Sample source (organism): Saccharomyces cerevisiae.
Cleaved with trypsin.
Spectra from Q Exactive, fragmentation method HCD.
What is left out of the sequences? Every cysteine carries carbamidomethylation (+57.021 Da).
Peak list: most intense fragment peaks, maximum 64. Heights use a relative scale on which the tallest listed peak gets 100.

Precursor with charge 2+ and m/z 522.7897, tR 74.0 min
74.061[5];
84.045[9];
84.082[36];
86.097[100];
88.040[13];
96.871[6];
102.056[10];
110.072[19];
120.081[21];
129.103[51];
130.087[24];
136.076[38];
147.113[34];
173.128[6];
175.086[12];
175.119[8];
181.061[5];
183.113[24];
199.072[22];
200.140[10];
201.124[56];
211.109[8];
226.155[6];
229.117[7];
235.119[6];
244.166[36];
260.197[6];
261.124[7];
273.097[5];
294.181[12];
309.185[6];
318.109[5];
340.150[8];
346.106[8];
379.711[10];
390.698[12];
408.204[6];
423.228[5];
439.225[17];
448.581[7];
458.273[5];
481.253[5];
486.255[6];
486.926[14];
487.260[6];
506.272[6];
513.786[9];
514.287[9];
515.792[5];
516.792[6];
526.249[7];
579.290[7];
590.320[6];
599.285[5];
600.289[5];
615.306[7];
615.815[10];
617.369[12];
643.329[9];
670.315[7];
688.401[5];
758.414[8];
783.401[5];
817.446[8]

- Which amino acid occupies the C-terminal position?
  K = lysine.

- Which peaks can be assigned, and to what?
  E-H2O immonium 84.045, K-NH3 immonium 84.082, L/I immonium 86.097, E immonium 102.056, y1-H2O 129.103, y1-NH3 130.087, Y immonium 136.076, y1 147.113, a2 200.140, b2-NH3 211.109, y2-H2O 226.155, y2 244.166, y5++ 309.185, b3-NH3 340.150, precursor-H2O++ 513.786, precursor-H2O++ isotope 514.287, y5 617.369, b6-H2O 670.315, y6 688.401, b7-H2O 783.401, y7 817.446

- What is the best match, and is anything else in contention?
  QVEAPYIPK
Assignment confidence: very high

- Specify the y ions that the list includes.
  y1, y2, y5, y6 and y7.

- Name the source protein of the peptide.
  Serine/threonine-protein kinase CBK1 (CBK1, P53894), residues 682 to 690.

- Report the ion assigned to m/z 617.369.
  The ion at m/z 617.369 is y5, corresponding to the last 5 residues (PYIPK), charge 1+.